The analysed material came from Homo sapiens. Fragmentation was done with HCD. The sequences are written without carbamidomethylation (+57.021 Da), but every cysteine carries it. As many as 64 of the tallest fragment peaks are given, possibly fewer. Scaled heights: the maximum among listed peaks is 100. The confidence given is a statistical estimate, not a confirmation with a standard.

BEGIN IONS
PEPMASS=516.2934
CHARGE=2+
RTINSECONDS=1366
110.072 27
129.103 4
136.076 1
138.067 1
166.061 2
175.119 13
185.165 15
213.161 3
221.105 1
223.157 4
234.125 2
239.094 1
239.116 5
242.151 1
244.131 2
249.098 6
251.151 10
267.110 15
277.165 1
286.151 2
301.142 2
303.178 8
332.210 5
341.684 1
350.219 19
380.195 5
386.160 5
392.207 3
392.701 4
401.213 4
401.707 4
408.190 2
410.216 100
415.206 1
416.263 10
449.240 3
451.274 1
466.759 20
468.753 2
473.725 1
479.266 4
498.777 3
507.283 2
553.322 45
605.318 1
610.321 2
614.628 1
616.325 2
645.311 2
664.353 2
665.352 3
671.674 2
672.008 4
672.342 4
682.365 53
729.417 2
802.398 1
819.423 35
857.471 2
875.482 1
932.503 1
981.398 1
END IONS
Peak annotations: Imm-H at 110.072, y1+ at 175.119, a2+ at 185.165, b2+ at 213.161, internal LH-CO at 223.157, internal HE-CO at 239.116, internal IQ at 242.151, internal HE-H2O at 249.098, internal LH at 251.151, internal HE at 267.110, y4++ at 277.165, y2-NH3+ at 286.151, y2+ at 303.178, b3-H2O+ at 332.210, y5++ at 341.684, b3+ at 350.219, internal LHE at 380.195, y6-H2O++ at 401.213, y6-NH3++ at 401.707, y6++ at 410.216, y3+ at 416.263, y7++ at 466.759, b4+ at 479.266, prec-H2O++ at 507.283, y4+ at 553.322, b5+ at 616.325, y5-H2O+ at 664.353, y5+ at 682.365, y6-NH3+ at 802.398, y6+ at 819.423, b7+ at 857.471, y7+ at 932.503
Putative IDs:
1. VLHEHIQR [99%]
Modified residues: none | Elemental formula: C45H74N16O12 | Precursor mass error: +4.9 ppm | Bonds covered: 7 of 7 | Protein match: GTPase-activating protein and VPS9 domain-containing protein 1 (GAPVD1, Q14C86) | Residues: 1343-1350 | Protein's organism: Homo sapiens | Order taken from the database: none